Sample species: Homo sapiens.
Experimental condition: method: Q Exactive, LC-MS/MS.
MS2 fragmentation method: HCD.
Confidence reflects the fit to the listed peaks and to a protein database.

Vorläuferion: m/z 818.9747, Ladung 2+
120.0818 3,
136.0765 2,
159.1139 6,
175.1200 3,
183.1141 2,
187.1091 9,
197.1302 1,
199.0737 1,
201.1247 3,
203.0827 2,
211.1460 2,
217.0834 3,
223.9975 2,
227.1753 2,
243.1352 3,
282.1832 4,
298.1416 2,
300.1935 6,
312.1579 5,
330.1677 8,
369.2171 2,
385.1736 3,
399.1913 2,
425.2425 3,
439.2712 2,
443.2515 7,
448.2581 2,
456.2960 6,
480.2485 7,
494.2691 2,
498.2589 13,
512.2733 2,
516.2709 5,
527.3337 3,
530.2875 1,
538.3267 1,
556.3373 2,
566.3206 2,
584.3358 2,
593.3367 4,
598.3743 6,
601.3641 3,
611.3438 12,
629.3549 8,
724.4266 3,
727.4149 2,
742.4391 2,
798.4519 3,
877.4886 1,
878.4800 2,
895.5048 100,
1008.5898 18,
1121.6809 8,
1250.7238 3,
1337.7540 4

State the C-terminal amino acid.
R (arginine).

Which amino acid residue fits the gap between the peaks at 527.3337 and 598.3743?
Measured gap 71.0406 versus residue mass 71.0371: a match to alanine (A).

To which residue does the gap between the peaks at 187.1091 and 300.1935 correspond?
Peak-to-peak difference 113.0844; matches leucine or isoleucine (L/I), residue mass 113.0841.

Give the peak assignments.
y1 +R 175.1200, y4 +PLA 456.2960, y5 +A 527.3337, y6 +A 598.3743, y7 +E 727.4149, y8 +A 798.4519, y9 +P 895.5048, y9++ 448.2581, y10 +L 1008.5898, y11 +L 1121.6809, y12 +E 1250.7238, y13 +S 1337.7540, b2 +SV 187.1091, b3 +L 300.1935, b5 +SE 516.2709, b6 +L 629.3549, b7 +L 742.4391, y4-NH3 439.2712, y9-H2O 877.4886, y9-NH3 878.4800, b3-H2O 282.1832, b4-H2O 369.2171, b5-H2O 498.2589, b6-H2O 611.3438, b7-H2O 724.4266, a2 159.1139, a6 601.3641, LS-H2O internal 183.1141, SE-H2O internal 199.0737, LS internal 201.1247, LP internal 211.1460, SE internal 217.0834, LL internal 227.1753, EL internal 243.1352, PAE internal 298.1416, LSE-H2O internal 312.1579, LSE internal 330.1677, LSEL internal 443.2515

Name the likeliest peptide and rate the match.
1. SVLSELLPAEAAPLAR - 0.99

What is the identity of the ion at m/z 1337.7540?
m/z 1337.7540 represents y13, namely the last 13 residues (SELLPAEAAPLAR), charge 1+.

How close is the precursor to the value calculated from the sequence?
Error +9.3 ppm vs. calculated m/z 818.9671.

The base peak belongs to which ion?
The peak at m/z 895.5048 belongs to y9, i.e. the last 9 residues (PAEAAPLAR), charge 1+.